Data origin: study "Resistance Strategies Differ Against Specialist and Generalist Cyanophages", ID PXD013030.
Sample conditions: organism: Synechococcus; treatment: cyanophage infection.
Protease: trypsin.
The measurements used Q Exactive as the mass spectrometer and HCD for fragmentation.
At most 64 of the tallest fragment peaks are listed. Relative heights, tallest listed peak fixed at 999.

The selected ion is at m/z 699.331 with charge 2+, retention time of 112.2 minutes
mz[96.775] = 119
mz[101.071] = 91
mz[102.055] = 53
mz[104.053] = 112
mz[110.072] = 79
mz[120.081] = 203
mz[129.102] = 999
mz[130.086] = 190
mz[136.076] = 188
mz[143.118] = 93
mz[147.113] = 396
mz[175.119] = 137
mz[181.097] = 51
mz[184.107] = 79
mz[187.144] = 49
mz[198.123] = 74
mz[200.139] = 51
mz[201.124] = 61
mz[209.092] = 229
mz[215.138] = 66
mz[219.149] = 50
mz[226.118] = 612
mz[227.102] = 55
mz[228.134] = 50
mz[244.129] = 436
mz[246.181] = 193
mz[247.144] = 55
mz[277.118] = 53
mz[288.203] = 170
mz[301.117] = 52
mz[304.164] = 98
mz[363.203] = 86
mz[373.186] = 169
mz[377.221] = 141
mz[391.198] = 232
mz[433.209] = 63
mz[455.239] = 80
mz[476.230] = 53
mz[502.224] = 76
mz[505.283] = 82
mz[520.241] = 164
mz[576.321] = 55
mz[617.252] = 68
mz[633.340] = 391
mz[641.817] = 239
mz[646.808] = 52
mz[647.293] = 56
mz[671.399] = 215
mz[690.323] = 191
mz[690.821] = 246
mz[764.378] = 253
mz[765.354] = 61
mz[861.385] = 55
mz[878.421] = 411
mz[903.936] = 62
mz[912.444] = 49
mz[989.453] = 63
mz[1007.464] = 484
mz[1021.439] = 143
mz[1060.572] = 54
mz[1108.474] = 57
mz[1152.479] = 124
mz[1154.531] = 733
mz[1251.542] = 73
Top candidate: DKFENMGAQMVK [confident, 99%]
Modified residues: none; Elemental formula: C59H96N16O19S2; Calculated mass: 1396.6479 Da; Bonds covered: 11 of 11; Order not fixed by the main ion series: none
Assignments:
101.071,immonium Q
102.055,immonium E
104.053,immonium M
120.081,immonium F
129.102,y1-H2O
130.086,y1-NH3
147.113,y1
226.118,b2-H2O
227.102,b2-NH3
244.129,b2
246.181,y2
277.118,internal-FE
363.203,a3
373.186,b3-H2O
377.221,y3
391.198,b3
502.224,b4-H2O
505.283,y4
520.241,b4
576.321,y5
617.252,b5-NH3
633.340,y6
641.817,y11 2+
690.323,precursor-H2O 2+
690.821,precursor-NH3 2+
764.378,y7
878.421,y8
989.453,y9-H2O
1007.464,y9
1021.439,b9
1152.479,b10
1154.531,y10
1251.542,b11